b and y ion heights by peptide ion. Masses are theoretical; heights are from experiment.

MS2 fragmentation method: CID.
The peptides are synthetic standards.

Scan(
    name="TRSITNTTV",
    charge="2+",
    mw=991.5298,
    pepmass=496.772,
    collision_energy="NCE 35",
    mass=np.array([219.134, 258.156, 320.182, 387.709, 434.225, 438.233, 446.248, 458.272, 535.272, 559.320, 673.363, 735.388, 774.410, 875.458]),
    int=np.array([19, 7, 7, 5, 5, 100, 3, 12, 8, 8, 12, 7, 36, 22]),
    ann=["y2", "b2", "y3", "b7 2+", "y4", "b8 2+", "y8 2+", "b4", "y5", "b5", "b6", "y7", "b7", "b8"]
)

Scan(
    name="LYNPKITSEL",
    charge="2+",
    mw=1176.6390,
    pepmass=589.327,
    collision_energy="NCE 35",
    mass=np.array([261.145, 277.155, 348.177, 391.198, 394.232, 449.224, 451.253, 459.258, 488.250, 523.779, 532.785, 562.308, 616.345, 690.403, 729.429, 787.456, 830.477, 901.499, 917.509, 1046.552, 1064.562]),
    int=np.array([4, 38, 5, 36, 1, 7, 21, 1, 1, 50, 3, 6, 2, 3, 14, 95, 18, 100, 12, 33, 4]),
    ann=["y2", "b2", "y3", "b3", "y7 2+", "y4", "y8 2+", "b8 2+", "b4", "b9 2+", "y9 2+", "y5", "b5", "y6", "b6", "y7", "b7", "y8", "b8", "b9", "y9"]
)

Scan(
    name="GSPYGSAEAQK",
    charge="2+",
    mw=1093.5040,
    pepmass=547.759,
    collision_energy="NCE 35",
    mass=np.array([346.208, 405.177, 462.198, 475.251, 475.733, 519.249, 633.320, 690.342, 820.347, 853.405, 948.406, 950.458]),
    int=np.array([1, 2, 2, 1, 100, 2, 2, 7, 1, 2, 2, 2]),
    ann=["y3", "b4", "b5", "y4", "y9 2+", "y10 2+", "y6", "y7", "b9", "y8", "b10", "y9"]
)

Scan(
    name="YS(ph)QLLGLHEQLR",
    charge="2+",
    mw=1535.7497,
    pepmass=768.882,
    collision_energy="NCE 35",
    mass=np.array([288.203, 398.227, 416.262, 426.738, 459.128, 483.280, 539.822, 545.304, 572.212, 603.851, 682.363, 685.296, 687.350, 742.317, 795.447, 852.469, 855.401, 965.553, 992.460, 1078.637, 1121.503, 1206.695, 1249.561, 1362.645]),
    int=np.array([5, 2, 13, 1, 2, 3, 4, 25, 6, 44, 61, 5, 6, 1, 9, 100, 5, 41, 8, 9, 4, 2, 3, 5]),
    ann=["y2", "y6 2+", "y3", "y7 2+", "b3", "y8 2+", "y9 2+", "y4", "b4", "y10 2+", "y5", "b5", "y11 2+", "b6", "y6", "y7", "b7", "y8", "b8", "y9", "b9", "y10", "b10", "b11"]
)

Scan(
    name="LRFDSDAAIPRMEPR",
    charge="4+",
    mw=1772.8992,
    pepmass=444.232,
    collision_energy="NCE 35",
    mass=np.array([175.119, 266.631, 270.192, 272.172, 300.169, 310.164, 323.848, 347.527, 367.677, 385.869, 393.208, 401.214, 403.196, 414.891, 417.261, 449.750, 458.571, 485.269, 495.256, 501.586, 502.245, 520.787, 532.255, 543.783, 554.279, 578.301, 619.320, 621.833, 734.347, 805.384, 876.421]),
    int=np.array([3, 2, 3, 9, 4, 4, 3, 17, 25, 11, 100, 3, 27, 4, 3, 36, 1, 99, 17, 3, 3, 51, 6, 3, 2, 15, 5, 3, 7, 2, 6]),
    ann=["y1", "y4 2+", "b2", "y2", "y7 3+", "b5 2+", "y8 3+", "y9 3+", "b6 2+", "y10 3+", "y6 2+", "y3", "b7 2+", "b11 3+", "b3", "y7 2+", "b12 3+", "y8 2+", "b9 2+", "b13 3+", "y13 3+", "y9 2+", "y4", "b10 2+", "y14 3+", "y10 2+", "b5", "b11 2+", "b6", "b7", "b8"]
)

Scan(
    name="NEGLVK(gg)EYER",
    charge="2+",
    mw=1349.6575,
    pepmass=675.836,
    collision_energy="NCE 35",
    mass=np.array([244.093, 301.114, 304.162, 378.206, 414.198, 419.706, 442.727, 467.225, 469.241, 513.267, 524.259, 525.783, 554.293, 588.780, 596.267, 618.815, 755.405, 838.405, 884.447, 937.474, 1047.510, 1050.558, 1107.579, 1176.553]),
    int=np.array([28, 41, 11, 2, 34, 2, 2, 23, 17, 23, 1, 7, 58, 4, 56, 90, 24, 100, 11, 89, 12, 16, 38, 19]),
    ann=["b2", "b3", "y2", "b6 2+", "b4", "y5 2+", "b7 2+", "y3", "y6 2+", "b5", "b8 2+", "y7 2+", "y8 2+", "b9 2+", "y4", "y9 2+", "b6", "y5", "b7", "y6", "b8", "y7", "y8", "b9"]
)

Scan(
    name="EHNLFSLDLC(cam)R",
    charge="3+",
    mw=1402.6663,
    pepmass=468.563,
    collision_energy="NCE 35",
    mass=np.array([175.119, 224.620, 282.134, 321.156, 335.150, 338.676, 364.672, 382.192, 421.214, 448.234, 455.726, 478.727, 494.236, 512.268, 535.269, 563.261, 615.285, 641.304, 676.345, 728.336, 763.377, 841.420, 956.447]),
    int=np.array([1, 3, 10, 7, 24, 32, 11, 27, 59, 38, 3, 26, 6, 1, 18, 100, 2, 15, 58, 16, 13, 4, 3]),
    ann=["y1", "y3 2+", "y4 2+", "b5 2+", "y2", "y5 2+", "b6 2+", "y6 2+", "b7 2+", "y3", "y7 2+", "b8 2+", "b4", "y8 2+", "b9 2+", "y4", "b10 2+", "b5", "y5", "b6", "y6", "b7", "b8"]
)

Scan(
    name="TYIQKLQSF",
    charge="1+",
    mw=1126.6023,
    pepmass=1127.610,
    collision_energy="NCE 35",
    mass=np.array([378.202, 506.261, 622.356, 634.356, 747.440, 750.414, 863.499, 875.499, 962.531, 1026.562]),
    int=np.array([7, 13, 20, 24, 100, 14, 12, 82, 65, 2]),
    ann=["b3", "b4", "y5", "b5", "b6", "y6", "y7", "b7", "b8", "y8"]
)

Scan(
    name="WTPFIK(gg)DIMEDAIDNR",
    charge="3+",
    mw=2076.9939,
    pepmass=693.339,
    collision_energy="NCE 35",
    mass=np.array([288.134, 289.162, 404.189, 482.214, 517.273, 532.255, 558.298, 588.310, 623.818, 645.340, 703.337, 717.338, 745.853, 773.880, 781.371, 832.380, 837.913, 847.414, 887.477, 895.941, 946.465, 963.420]),
    int=np.array([8, 5, 5, 2, 6, 1, 2, 3, 2, 4, 4, 4, 1, 2, 3, 5, 2, 1, 4, 100, 2, 4]),
    ann=["b2", "y2", "y3", "y8 2+", "y4", "b4", "b8 2+", "y5", "b9 2+", "b5", "y6", "y11 2+", "b11 2+", "y12 2+", "b12 2+", "y7", "b13 2+", "y13 2+", "b6", "y14 2+", "y15 2+", "y8"]
)

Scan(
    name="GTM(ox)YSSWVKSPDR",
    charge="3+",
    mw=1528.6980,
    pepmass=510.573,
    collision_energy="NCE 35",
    mass=np.array([159.076, 175.119, 301.666, 306.112, 351.201, 387.199, 444.240, 469.175, 474.231, 487.756, 531.272, 556.207, 602.326, 612.804, 678.300, 686.322, 701.394]),
    int=np.array([3, 4, 4, 4, 2, 4, 3, 4, 13, 8, 16, 1, 6, 53, 3, 100, 1]),
    ann=["b2", "y1", "y5 2+", "b3", "y6 2+", "y3", "y7 2+", "b4", "y4", "y8 2+", "y9 2+", "b5", "y5", "y10 2+", "b12 2+", "y11 2+", "y6"]
)

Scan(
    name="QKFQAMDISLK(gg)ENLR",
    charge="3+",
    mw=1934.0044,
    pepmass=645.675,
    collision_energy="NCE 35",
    mass=np.array([201.627, 257.161, 288.203, 367.686, 387.217, 402.246, 404.229, 425.200, 443.759, 481.742, 487.275, 525.258, 531.289, 532.288, 543.817, 581.800, 601.330, 603.325, 666.851, 702.869, 734.365, 766.398, 767.390, 773.426, 824.412, 839.933, 849.392, 880.954, 886.510, 903.980, 962.476, 973.543, 1049.508, 1086.627, 1162.593, 1201.654]),
    int=np.array([3, 1, 8, 2, 45, 29, 3, 6, 75, 4, 82, 5, 98, 22, 100, 5, 38, 5, 19, 24, 4, 12, 6, 86, 4, 62, 18, 10, 27, 3, 10, 42, 5, 5, 5, 3]),
    ann=["y3 2+", "b2", "y2", "b6 2+", "y5 2+", "y3", "b3", "b7 2+", "y6 2+", "b8 2+", "y7 2+", "b9 2+", "y4", "b4", "y8 2+", "b10 2+", "y9 2+", "b5", "y10 2+", "b11 2+", "b6", "y12 2+", "b12 2+", "y5", "b13 2+", "y13 2+", "b7", "b14 2+", "y6", "y14 2+", "b8", "y7", "b9", "y8", "b10", "y9"]
)